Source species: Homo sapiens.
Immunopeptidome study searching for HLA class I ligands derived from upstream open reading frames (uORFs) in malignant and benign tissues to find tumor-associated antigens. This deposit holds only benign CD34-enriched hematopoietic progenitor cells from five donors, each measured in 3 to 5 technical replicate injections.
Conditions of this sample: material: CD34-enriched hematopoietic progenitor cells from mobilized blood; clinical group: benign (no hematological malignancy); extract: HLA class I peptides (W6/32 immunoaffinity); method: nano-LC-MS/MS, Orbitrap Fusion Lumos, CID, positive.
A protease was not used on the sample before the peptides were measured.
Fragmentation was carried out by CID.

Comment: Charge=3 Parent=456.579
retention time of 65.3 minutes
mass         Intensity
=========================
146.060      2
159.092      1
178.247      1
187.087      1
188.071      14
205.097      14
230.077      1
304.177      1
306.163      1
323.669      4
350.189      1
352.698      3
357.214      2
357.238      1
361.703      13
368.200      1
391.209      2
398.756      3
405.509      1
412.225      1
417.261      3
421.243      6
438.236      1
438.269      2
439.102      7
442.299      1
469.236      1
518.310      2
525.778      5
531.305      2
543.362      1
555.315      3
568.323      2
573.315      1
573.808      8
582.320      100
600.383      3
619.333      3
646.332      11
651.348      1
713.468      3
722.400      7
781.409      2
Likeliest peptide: RFLNDPGHLLW (confidence 0.99)
Formula: C65H94N18O15 | Calculated monoisotopic mass: 1366.7146 Da | Matched intensity: 72% | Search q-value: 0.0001 | Organism: Homo sapiens | Observed mass: 1366.715 Da
Interpreted peaks: y1+ 205.097 | y4+ 568.323 | y6+ 722.400 | y6++ 361.703 | b2+ 304.177 | b3+ 417.261 | b4+ 531.305 | b5+ 646.332 | b5++ 323.669 | b8++ 469.236 | b9++ 525.778 | b10++ 582.320 | y1-H2O+ 187.087 | b10-H2O++ 573.315 | b10-NH3++ 573.808 | int. ND 230.077 | int. PGHLL 518.310 | imm. W 159.092